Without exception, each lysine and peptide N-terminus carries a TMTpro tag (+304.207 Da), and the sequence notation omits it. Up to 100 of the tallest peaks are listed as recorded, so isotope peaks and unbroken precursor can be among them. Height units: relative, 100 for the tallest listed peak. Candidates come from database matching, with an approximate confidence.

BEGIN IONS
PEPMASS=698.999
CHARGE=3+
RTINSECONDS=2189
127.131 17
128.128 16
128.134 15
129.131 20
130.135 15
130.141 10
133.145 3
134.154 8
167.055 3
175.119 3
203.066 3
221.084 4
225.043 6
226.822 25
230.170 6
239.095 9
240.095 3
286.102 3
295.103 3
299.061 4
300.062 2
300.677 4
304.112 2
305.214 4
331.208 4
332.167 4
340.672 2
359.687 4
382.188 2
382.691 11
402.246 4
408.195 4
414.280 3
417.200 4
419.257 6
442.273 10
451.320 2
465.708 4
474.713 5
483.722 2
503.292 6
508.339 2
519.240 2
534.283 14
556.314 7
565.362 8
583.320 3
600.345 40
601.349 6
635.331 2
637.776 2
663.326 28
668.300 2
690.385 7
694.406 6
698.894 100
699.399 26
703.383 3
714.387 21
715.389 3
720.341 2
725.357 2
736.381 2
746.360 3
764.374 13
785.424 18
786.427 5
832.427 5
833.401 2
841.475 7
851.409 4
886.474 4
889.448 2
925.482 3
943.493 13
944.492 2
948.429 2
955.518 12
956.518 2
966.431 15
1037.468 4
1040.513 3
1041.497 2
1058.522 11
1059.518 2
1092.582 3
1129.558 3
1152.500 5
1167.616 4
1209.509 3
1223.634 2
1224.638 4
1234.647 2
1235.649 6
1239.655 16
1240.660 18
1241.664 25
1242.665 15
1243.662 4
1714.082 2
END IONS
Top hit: NDETSDADGTANPTAGVR
Match confidence: confident, 99%
Modified residues: only the fixed ones; Elemental formula: C77[13C]7H136N24[15N]2O36; Calculated monoisotopic mass: 2093.9786 Da; Explained intensity: 47%; Backbone bonds with an ion: 16 of 17; Protein match: TonB-dependent receptor (Bd1572, Q6MMQ4); Protein positions: 308-325; Measured neutral mass: 2093.975 Da
Marked peaks:
- 127.131: reporter ion
- 128.128: reporter ion
- 128.134: reporter ion
- 129.131: reporter ion
- 130.135: reporter ion
- 130.141: reporter ion
- 133.145: reporter ion
- 134.154: reporter ion
- 175.119: y1
- 203.066: internal SD
- 286.102: internal TSD-H2O
- 300.677: y6(2+)
- 304.112: internal TSD
- 305.214: intact tag
- 331.208: y3
- 402.246: y4
- 419.257: b1
- 503.292: y5
- 534.283: b2
- 583.320: y6-NH3
- 600.345: y6
- 601.349: y6 iso1
- 635.331: a3
- 663.326: b3
- 714.387: y7
- 715.389: y7 iso1
- 736.381: a4
- 746.360: b4-H2O
- 764.374: b4
- 785.424: y8
- 786.427: y8 iso1
- 833.401: b5-H2O
- 851.409: b5
- 886.474: y9
- 925.482: y10-H2O
- 943.493: y10
- 944.492: y10 iso1
- 948.429: b6-H2O
- 966.431: b6
- 1037.468: b7
- 1040.513: y11-H2O
- 1041.497: y11-NH3
- 1058.522: y11
- 1059.518: y11 iso1
- 1129.558: y12
- 1152.500: b8
- 1209.509: b9
Probably mixed in: HNFEGGK [z=2] - y1 451.320, y2 508.339, b2 556.314, y3 565.362, y4 694.406, b3 703.383, b4 832.427, y5 841.475, b5 889.448, y6 955.518

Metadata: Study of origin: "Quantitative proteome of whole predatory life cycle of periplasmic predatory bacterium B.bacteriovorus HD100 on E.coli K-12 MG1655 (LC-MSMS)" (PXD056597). The sample was obtained from Bdellovibrio bacteriovorus HD100. Sample details: strain: HD100 and K-12 MG1655; material: cell pellet; genotype: wild type; medium: Ca/HEPES buffer. The sample was digested using trypsin. Source instrument: Orbitrap Fusion Lumos.